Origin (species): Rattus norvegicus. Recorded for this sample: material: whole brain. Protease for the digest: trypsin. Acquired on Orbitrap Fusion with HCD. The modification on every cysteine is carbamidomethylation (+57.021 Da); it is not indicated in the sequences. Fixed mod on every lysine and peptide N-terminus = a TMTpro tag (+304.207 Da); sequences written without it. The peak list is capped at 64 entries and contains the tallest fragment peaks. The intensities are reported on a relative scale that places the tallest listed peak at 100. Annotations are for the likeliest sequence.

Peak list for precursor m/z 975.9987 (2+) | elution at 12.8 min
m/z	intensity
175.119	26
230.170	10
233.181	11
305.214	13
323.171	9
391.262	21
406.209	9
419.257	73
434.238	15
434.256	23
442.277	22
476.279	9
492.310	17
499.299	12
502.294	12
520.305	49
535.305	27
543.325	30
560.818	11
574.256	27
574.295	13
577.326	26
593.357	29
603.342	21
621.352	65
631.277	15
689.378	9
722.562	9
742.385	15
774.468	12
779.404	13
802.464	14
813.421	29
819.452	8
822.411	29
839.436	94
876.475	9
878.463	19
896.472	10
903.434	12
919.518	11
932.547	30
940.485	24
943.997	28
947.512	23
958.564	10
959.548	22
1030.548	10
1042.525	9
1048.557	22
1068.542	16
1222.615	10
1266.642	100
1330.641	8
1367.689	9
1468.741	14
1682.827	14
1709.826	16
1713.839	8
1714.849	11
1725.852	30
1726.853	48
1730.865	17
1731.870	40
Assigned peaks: 175.119 [y1]; 434.238 [y4]; 903.434 [y9]; 1330.641 [y14]; 419.257 [b1]; 520.305 [b2]; 621.352 [b3]; 819.452 [b5]; 876.475 [b6]; 947.512 [b7]; 1048.557 [b8]; 574.295 [y6-CH4SO]; 742.385 [y8-CH4SO]; 839.436 [y9-CH4SO]; 940.485 [y10-CH4SO]; 1068.542 [y12-CH4SO]; 1266.642 [y14-CH4SO]; 1367.689 [y15-CH4SO]; 1468.741 [y16-CH4SO]; 502.294 [b2-H2O]; 603.342 [b3-H2O]; 1030.548 [b8-H2O]; 391.262 [a1]; 492.310 [a2]; 593.357 [a3]; 919.518 [a7]; 943.997 [p-CH4SO++]; 323.171 [int. PPAG]; 305.214 [whole tag]
Top candidate: NTTPTGATPPAGM(ox)ASTR
ID confidence: 99%
Chemical formula: C74[13C]7H136N22[15N]2O29S; Protein's organism: Rattus norvegicus; Observed mass: 1949.983 Da